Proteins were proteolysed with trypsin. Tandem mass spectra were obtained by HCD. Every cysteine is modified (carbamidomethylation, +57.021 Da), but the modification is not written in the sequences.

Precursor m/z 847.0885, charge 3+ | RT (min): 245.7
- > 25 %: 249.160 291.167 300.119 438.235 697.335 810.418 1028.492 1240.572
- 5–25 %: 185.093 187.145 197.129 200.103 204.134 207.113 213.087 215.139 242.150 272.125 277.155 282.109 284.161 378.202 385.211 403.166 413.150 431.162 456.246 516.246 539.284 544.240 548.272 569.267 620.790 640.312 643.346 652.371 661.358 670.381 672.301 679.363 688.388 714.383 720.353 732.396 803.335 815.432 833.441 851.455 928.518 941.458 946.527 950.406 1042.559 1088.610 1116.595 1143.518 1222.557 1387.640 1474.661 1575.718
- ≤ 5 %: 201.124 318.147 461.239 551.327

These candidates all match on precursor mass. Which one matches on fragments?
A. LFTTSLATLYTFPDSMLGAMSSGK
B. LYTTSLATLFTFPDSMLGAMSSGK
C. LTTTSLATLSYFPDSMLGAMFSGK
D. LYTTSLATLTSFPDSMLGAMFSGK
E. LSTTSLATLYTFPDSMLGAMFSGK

D, peptide LYTTSLATLTSFPDSMLGAMFSGK.

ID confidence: almost certain
Assigned peaks: internal-PD-28 185.093, internal-TL-28 187.145, internal-TL-18 197.129, internal-SL 201.124, y2 204.134, internal-PD 213.087, internal-TL 215.139, internal-LGA 242.150, a2 249.160, b2 277.155, internal-PDS-18 282.109, y3 291.167, internal-PDS 300.119, b3 378.202, internal-PDSM 431.162, y4 438.235, b4-18 461.239, internal-PDSML 544.240, b5-18 548.272, y12^2+ 620.790, y6 640.312, b6-18 661.358, b6 679.363, y7 697.335, b7-18 732.396, y8 810.418, b8-18 833.441, b8 851.455, y9 941.458, b9-18 946.527, y10 1028.492, y11 1143.518, y12-18 1222.557, y12 1240.572, y13 1387.640, y14 1474.661, y15 1575.718